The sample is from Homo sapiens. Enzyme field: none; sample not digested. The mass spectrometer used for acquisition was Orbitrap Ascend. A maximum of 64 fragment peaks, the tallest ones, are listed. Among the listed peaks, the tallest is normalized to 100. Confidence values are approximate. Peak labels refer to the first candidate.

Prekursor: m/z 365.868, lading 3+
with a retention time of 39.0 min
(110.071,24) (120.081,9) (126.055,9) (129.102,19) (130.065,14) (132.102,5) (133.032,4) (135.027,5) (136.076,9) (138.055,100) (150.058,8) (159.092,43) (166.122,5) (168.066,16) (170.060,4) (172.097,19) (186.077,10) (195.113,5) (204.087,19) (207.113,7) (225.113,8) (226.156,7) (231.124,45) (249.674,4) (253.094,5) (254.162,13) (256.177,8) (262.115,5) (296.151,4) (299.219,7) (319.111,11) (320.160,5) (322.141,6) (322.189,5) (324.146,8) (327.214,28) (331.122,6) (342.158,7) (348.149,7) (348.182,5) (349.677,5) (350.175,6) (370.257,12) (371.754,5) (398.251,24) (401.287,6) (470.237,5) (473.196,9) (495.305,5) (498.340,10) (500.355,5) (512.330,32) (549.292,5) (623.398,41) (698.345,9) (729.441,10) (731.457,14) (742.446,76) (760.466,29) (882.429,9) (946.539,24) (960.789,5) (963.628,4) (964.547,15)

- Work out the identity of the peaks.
  150.06: y1 | 473.20: y3 | 698.35: y5 | 349.68: y5 2+ | 256.18: b2 | 327.21: b3 | 398.25: b4 | 495.31: b5 | 623.40: b6 | 946.54: b8 | 120.08: b2-NH3 2+ | 742.45: b7-H2O | 299.22: a3 | 370.26: a4 | 549.29: int. PKHW | 110.07: imm H | 159.09: imm W

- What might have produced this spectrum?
  RVAAPKHWM (near certain)

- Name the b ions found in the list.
  b2, b3, b4, b5, b6 and b8.

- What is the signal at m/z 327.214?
  The ion b3 gives the peak at m/z 327.214; it corresponds to the first 3 residues (RVA), charge 1+.